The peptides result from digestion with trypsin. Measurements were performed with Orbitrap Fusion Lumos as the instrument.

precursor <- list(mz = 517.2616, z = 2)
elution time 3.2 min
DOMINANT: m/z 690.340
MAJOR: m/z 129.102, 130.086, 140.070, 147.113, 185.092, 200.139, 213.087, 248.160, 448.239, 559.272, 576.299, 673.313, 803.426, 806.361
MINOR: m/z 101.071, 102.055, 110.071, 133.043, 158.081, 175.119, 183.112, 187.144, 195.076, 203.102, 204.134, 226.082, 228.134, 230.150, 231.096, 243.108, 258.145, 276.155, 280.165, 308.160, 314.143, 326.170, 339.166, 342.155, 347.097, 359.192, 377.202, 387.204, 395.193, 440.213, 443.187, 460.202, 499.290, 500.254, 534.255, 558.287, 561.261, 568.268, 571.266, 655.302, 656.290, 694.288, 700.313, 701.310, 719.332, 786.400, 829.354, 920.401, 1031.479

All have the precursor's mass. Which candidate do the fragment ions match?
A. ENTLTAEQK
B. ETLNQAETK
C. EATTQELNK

It is B, ETLNQAETK. Per candidate, the matched b and y ions number 3 for A, 8 for B and 1 for C.

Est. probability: 99%
Assigned peaks:
- Q immonium, 101.071
- a1, 102.055
- y1-H2O, 129.102
- y1-NH3, 130.086
- y1, 147.113
- internal LN-CO, 200.139
- a2, 203.102
- b2-H2O, 213.087
- internal LN, 228.134
- y2-H2O, 230.150
- b2, 231.096
- internal NQ, 243.108
- y2, 248.160
- internal NQA, 314.143
- b3-H2O, 326.170
- y3-H2O, 359.192
- y3, 377.202
- b4-H2O, 440.213
- internal NQAE, 443.187
- y4, 448.239
- y5-H2O, 558.287
- y5-NH3, 559.272
- b5-H2O, 568.268
- y5, 576.299
- y6-NH3, 673.313
- y6, 690.340
- y7-NH3, 786.400
- y7, 803.426